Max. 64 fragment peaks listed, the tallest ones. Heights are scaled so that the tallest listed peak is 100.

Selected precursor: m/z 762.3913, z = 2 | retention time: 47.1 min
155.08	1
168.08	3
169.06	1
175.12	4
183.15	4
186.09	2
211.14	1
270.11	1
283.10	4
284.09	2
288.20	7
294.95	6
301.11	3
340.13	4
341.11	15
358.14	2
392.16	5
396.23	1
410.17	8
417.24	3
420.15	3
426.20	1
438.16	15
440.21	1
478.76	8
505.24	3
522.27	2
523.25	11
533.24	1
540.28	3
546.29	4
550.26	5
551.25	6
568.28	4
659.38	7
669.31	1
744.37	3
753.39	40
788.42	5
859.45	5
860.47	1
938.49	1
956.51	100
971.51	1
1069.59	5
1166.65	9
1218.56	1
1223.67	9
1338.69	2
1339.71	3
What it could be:
#1 QGDGPLPAELEELR (confidence 99%)
Modifications: none
Calculated monoisotopic mass: 1522.7627 Da
Backbone bonds with an ion: 12 of 13
Source protein: RUS family member 1 (RUSF1, Q96GQ5)
Protein's organism: Homo sapiens
Precursor neutral mass: 1522.768 Da
Matched peaks: 155.08 -> int(GP), 168.08 -> b2-H2O+, 169.06 -> b2-NH3+, 175.12 -> y1+, 183.15 -> int(PL-CO), 186.09 -> b2+, 211.14 -> int(PL), 270.11 -> int(DGP), 283.10 -> b3-H2O+, 284.09 -> b3-NH3+, 288.20 -> y2+, 301.11 -> b3+, 340.13 -> b4-H2O+, 341.11 -> b4-NH3+, 358.14 -> b4+, 417.24 -> y3+, 438.16 -> b5-NH3+, 478.76 -> y8++, 540.28 -> a6+, 546.29 -> y4+, 550.26 -> b6-H2O+, 551.25 -> b6-NH3+, 568.28 -> b6+, 659.38 -> y5+, 669.31 -> int(PAELEE), 753.39 -> precursor-H2O++, 788.42 -> y6+, 859.45 -> y7+, 938.49 -> y8-H2O+, 956.51 -> y8+, 1069.59 -> y9+, 1166.65 -> y10+, 1218.56 -> b12-H2O+, 1223.67 -> y11+, 1338.69 -> y12+

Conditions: The analysed material came from Homo sapiens. Fragmentation technique: HCD.